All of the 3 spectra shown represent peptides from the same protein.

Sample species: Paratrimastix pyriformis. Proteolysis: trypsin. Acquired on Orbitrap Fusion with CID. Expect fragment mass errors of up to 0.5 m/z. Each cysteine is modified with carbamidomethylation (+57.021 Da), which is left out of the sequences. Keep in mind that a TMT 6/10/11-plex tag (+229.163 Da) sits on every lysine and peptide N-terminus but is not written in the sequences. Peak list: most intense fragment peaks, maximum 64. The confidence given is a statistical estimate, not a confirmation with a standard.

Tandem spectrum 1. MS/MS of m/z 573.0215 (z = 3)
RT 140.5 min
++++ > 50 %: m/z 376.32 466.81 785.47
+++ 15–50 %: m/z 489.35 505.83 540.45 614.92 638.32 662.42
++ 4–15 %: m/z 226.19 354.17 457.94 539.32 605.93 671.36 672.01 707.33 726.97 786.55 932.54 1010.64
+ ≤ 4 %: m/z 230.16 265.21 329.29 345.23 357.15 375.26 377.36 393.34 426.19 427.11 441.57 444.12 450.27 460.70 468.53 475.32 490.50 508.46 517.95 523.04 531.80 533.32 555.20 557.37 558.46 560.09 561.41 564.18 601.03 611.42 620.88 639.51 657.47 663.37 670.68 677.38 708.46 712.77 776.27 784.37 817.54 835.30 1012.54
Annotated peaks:
| m/z | ion |
|---|---|
| 376.32 | y(1)+ +K |
| 489.35 | y(2)+ +L |
| 707.33 | y(4)+ +MS |
| 354.17 | y(4)++ |
| 835.30 | y(5)+ +Q |
| 932.54 | y(6)+ +P |
| 466.81 | y(6)++ |
| 540.45 | y(7)++ +F |
| 329.29 | b(1)+ +V |
| 426.19 | b(2)+ +P |
| 539.32 | b(3)+ +L |
| 638.32 | b(4)+ +V |
| 785.47 | b(5)+ +F |
| 393.34 | b(5)++ |
| 1010.64 | b(7)+ +PQ |
| 505.83 | b(7)++ |
| 614.92 | b(9)++ +MS |
| 671.36 | b(10)++ +L |
| 558.46 | y(3)-H2O+ |
| 457.94 | y(6)-H2O++ |
| 605.93 | b(9)-H2O++ |
| 662.42 | b(10)-H2O++ |
| 377.36 | y(1)+ M+1 |
| 490.50 | y(2)+ M+1 |
| 639.51 | b(4)+ M+1 |
| 708.46 | y(4)+ M+1 |
| 786.55 | b(5)+ M+1 |
Peptide call: VPLVFPQMSLK (confident)

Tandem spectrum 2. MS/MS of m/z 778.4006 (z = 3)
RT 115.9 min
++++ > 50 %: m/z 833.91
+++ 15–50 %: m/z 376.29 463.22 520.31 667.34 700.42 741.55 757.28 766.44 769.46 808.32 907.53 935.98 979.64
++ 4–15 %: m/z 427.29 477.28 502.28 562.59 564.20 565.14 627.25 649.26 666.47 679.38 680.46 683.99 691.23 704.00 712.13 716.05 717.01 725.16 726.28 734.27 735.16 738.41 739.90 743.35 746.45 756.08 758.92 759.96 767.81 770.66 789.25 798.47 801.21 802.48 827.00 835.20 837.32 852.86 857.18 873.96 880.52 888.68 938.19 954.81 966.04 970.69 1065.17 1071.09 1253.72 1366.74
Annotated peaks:
| m/z | ion |
|---|---|
| 376.29 | y(1)+ +K |
| 520.31 | y(3)+ +GS |
| 667.34 | y(4)+ +F |
| 738.41 | y(5)+ +A |
| 837.32 | b(5)+ |
| 627.25 | b(9)++ |
| 1366.74 | b(10)+ +L |
| 683.99 | b(10)++ |
| 734.27 | b(11)++ +T |
| 798.47 | b(12)++ +Q |
| 833.91 | b(13)++ +A |
| 907.53 | b(14)++ +F |
| 935.98 | b(15)++ +G |
| 979.64 | b(16)++ +S |
| 502.28 | y(3)-H2O+ |
| 463.22 | y(2)+ or a(2)+ |
Peptide call: M[Oxidation]NFAQTDAELTQAFGSK (confident)

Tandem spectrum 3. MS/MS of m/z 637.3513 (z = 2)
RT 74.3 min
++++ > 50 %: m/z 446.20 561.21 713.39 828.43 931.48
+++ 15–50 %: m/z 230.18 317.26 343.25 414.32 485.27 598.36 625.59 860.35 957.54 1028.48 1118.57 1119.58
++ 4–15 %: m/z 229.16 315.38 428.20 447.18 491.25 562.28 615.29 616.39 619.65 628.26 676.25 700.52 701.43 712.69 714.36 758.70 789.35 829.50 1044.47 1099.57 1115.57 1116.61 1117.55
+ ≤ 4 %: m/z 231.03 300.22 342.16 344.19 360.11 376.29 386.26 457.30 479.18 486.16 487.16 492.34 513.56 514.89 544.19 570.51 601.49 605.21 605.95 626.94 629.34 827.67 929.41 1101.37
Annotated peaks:
| m/z | ion |
|---|---|
| 317.26 | y(3)+ +AAR |
| 446.20 | y(4)+ +E |
| 561.21 | y(5)+ +D |
| 676.25 | y(6)+ +D |
| 789.35 | y(7)+ +I |
| 860.35 | y(8)+ +A |
| 931.48 | y(9)+ +A |
| 343.25 | b(1)+ +L |
| 414.32 | b(2)+ +A |
| 485.27 | b(3)+ +A |
| 598.36 | b(4)+ +I |
| 713.39 | b(5)+ +D |
| 828.43 | b(6)+ +D |
| 957.54 | b(7)+ +E |
| 1028.48 | b(8)+ +A |
| 1099.57 | b(9)+ +A |
| 229.16 | y(2)-NH3+ |
| 300.22 | y(3)-NH3+ |
| 428.20 | y(4)-H2O+ |
| 544.19 | y(5)-NH3+ |
| 386.26 | a(2)+ |
| 457.30 | a(3)+ |
| 628.26 | precursor-H2O++ |
| 447.18 | y(4)+ M+1 |
| 486.16 | b(3)+ M+1 |
| 562.28 | y(5)+ M+1 |
| 714.36 | b(5)+ M+1 |
| 829.50 | b(6)+ M+1 |
Peptide call: LAAIDDEAAR (confident)

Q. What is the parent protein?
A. DNA-directed RNA polymerase I subunit RPA49 (PAPYR_5341, A0ABQ8UHY2).

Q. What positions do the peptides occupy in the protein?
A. MNFAQTDAELTQAFGSK (122-138), LAAIDDEAAR (251-260), VPLVFPQMSLK (471-481).

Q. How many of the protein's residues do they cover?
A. 38 of 484 residues, which is 8%.